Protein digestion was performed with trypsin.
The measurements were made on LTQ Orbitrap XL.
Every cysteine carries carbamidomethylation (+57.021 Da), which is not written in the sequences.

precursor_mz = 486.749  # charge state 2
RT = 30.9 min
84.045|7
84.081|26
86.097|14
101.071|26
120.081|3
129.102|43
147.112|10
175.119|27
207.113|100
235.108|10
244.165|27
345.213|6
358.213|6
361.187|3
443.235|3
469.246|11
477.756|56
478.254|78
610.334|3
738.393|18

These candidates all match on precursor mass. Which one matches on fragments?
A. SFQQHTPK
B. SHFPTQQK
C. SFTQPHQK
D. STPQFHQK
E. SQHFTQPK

A, that is, SFQQHTPK. Matched b and y fragment ions: 7 for A, 2 for B, 4 for C, 2 for D and 3 for E.

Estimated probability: 99%
Annotated peaks: 207.113 is a2, 129.102 is y1-H2O, 244.165 is y2, 101.071 is immonium Q, 84.081 is immonium K-NH3, 738.393 is y6, 147.112 is y1, 235.108 is b2, 84.045 is immonium Q-NH3, 345.213 is y3, 120.081 is immonium F, 361.187 is y6-NH3(2+), 443.235 is y7(2+), 610.334 is y5